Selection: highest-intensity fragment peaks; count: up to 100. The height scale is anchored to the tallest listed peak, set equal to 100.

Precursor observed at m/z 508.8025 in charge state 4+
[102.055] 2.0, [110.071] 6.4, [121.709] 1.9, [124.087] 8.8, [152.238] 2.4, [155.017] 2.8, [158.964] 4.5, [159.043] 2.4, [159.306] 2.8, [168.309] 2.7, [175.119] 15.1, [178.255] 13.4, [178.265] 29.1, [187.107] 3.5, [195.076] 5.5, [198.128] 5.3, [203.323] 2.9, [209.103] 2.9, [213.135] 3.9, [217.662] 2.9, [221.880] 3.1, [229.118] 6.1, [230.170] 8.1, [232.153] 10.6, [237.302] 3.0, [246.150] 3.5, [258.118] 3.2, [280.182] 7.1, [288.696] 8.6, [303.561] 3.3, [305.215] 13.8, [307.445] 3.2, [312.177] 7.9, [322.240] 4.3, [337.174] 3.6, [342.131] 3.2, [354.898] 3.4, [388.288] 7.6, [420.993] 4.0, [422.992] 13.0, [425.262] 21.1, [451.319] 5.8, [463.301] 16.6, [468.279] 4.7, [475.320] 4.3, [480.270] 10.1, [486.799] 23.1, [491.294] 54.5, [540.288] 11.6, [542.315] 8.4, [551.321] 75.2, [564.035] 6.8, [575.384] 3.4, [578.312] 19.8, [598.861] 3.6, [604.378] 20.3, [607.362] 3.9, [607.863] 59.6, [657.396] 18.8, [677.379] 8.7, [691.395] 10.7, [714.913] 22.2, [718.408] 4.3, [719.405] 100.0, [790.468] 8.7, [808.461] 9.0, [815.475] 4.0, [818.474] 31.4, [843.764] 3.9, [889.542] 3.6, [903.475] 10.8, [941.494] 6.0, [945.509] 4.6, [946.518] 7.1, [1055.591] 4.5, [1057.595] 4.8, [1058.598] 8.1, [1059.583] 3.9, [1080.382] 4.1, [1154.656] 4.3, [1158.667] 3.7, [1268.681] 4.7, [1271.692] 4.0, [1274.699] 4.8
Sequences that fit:
1. [TMTpro]-WLDVIEK[TMTpro]DLHR - 0.99
Elemental formula: C81[13C]14H152N20[15N]4O24
Calculated mass: 2031.1762 Da
Error: +2.3 ppm
Share of listed intensity explained: 60%
Cleavages seen: 10 of 10
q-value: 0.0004
Protein: TBC1 domain family member 10B (Tbc1d10b, Q8BHL3)
Species: Mus musculus
Measured neutral mass: 2031.181 Da
Residues whose order the peaks leave open: none
Marked peaks: 175.119: y1 | 312.177: y2 | 425.262: y3 | 213.135: y3 2+ | 540.288: y4 | 486.799: y5 2+ | 551.321: y6 2+ | 607.863: y7 2+ | 657.396: y8 2+ | 714.913: y9 2+ | 491.294: b1 | 604.378: b2 | 719.405: b3 | 818.474: b4 | 542.315: y6-H2O 2+ | 598.861: y7-H2O 2+ | 463.301: a1 | 229.118: int. LD | 677.379: int. EK[TMTpro]D | 790.468: int. IEK[TMTpro]D | 102.055: imm. E | 110.071: imm. H | 305.215: intact tag

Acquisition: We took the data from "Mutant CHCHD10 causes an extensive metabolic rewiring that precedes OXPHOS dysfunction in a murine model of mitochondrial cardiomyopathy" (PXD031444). The sample was obtained from Mus musculus. Conditions of this sample: material: heart. Protein cleavage by trypsin. These are HCD spectra acquired on Orbitrap Fusion Lumos.